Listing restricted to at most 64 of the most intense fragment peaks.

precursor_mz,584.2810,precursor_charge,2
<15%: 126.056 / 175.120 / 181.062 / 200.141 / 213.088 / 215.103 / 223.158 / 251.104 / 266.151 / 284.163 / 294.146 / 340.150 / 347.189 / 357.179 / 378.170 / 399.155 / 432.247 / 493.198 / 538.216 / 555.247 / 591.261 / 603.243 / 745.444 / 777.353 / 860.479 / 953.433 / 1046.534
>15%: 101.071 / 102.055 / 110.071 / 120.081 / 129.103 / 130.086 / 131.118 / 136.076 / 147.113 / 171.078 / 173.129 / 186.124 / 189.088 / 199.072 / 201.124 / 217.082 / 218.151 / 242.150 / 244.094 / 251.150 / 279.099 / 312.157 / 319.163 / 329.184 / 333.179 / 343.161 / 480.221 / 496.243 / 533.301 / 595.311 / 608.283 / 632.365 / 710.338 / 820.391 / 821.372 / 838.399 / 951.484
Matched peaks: imm Q (101.071), a1 (102.055), y1-H2O (129.103), y1-NH3 (130.086), imm Y (136.076), y1 (147.113), a2 (189.088), b2-H2O (199.072), y2-H2O (200.141), y2-NH3 (201.124), internal DV (215.103), b2 (217.082), y2 (218.151), internal LQ (242.150), internal QD (244.094), internal YD-CO (251.104), internal YD (279.099), b3-H2O (312.157), internal SLQ (329.184), y3 (333.179), internal QDV (343.161), internal LQD (357.179), internal DVY (378.170), internal DVYD (493.198), y4 (496.243), b5-H2O (555.247), y5 (595.311), y6 (710.338), y7-H2O (820.391), y7-NH3 (821.372), y7 (838.399), y8 (951.484)
Leading candidate: ESLQDVYDAK (very strong)
Modifications: none | Chemical formula: C50H78N12O20 | Calculated mass: 1166.5455 Da | Precursor mass error: +1.6 ppm | Matched intensity: 69% | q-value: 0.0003 | Taxon: Saccharomyces cerevisiae | Measured neutral mass: 1166.547 Da

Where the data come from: The sample material stems from Saccharomyces cerevisiae. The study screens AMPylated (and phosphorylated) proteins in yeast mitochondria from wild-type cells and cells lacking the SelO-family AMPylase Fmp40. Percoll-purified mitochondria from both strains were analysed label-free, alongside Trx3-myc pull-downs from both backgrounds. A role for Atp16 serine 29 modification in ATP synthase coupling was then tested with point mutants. Recorded for this sample: material: mitochondria; genotype: fmp40 deletion; method: Orbitrap Exploris 480, DDA positive mode. Proteins were cut into peptides with trypsin. Peptides were fragmented with HCD.